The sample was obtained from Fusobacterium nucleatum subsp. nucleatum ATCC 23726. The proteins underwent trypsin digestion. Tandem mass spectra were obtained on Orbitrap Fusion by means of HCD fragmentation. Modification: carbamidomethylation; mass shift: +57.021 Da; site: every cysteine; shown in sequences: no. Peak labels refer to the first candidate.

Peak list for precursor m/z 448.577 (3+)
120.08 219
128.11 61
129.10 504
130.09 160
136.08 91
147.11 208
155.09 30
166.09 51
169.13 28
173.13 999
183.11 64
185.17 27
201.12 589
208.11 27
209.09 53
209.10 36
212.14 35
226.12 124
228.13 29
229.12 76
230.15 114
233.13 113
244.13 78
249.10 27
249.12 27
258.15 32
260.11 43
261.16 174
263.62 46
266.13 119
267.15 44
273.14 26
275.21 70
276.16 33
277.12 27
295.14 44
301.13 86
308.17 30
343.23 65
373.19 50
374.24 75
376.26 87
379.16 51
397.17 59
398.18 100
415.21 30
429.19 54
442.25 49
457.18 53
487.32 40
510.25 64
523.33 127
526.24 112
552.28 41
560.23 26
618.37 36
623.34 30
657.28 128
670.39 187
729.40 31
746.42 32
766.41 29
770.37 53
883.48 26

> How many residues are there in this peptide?
11 residues.

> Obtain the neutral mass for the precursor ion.
That works out to 1342.709 Da: (m/z − 1.00728) × 3.

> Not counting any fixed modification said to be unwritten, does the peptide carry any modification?
No, none to report.

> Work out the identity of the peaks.
129.10 y1-H2O; 130.09 y1-NH3; 136.08 imm. Y; 147.11 y1; 173.13 a2; 183.11 b2-H2O; 201.12 b2; 228.13 int LN; 244.13 y2-NH3; 260.11 int QM; 261.16 y2; 266.13 int HQ; 273.14 int YH-CO; 301.13 int YH; 373.19 int QMI; 374.24 y3; 397.17 int HQM; 398.18 int PYH; 429.19 int YHQ; 442.25 y7(2+); 487.32 y4; 510.25 int HQMI; 526.24 int PYHQ; 560.23 int YHQM; 618.37 y5; 657.28 int PYHQM; 729.40 y6-NH3; 746.42 y6; 770.37 int PYHQMI; 883.48 y7

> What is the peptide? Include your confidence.
SLPYHQMILNK
How sure: 0.99